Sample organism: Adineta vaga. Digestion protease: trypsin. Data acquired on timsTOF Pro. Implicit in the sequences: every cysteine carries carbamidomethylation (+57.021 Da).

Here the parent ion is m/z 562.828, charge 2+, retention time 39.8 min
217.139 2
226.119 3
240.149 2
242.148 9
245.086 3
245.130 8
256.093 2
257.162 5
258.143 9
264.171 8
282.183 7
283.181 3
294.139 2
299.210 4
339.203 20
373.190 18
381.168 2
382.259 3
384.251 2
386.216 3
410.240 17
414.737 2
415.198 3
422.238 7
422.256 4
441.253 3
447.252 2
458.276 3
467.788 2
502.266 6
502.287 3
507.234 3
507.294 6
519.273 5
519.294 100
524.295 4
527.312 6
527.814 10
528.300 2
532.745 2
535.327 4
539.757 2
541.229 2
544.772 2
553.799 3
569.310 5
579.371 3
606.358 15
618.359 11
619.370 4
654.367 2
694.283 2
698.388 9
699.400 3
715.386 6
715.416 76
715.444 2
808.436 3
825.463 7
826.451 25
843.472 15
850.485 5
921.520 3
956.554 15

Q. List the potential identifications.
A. {"APLQPVPFQK": "firm"}

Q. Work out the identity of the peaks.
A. 422.238 y3; 519.294 y4; 618.359 y5; 715.416 y6; 843.472 y7; 956.554 y8; 527.312 y9++; 282.183 b3; 410.240 b4; 507.294 b5; 606.358 b6; 850.485 b8; 257.162 y2-H2O; 258.143 y2-NH3; 502.266 y4-NH3; 698.388 y6-NH3; 826.451 y7-NH3; 264.171 b3-H2O; 226.119 internal QP; 242.148 internal LQ; 245.130 internal PF; 339.203 internal PLQ; 373.190 internal PFQ; 441.253 internal PVPF; 535.327 internal PLQPV; 569.310 internal PVPFQ

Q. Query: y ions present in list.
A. y3, y4, y5, y6, y7, y8 and y9.

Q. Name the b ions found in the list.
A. b3, b4, b5, b6 and b8.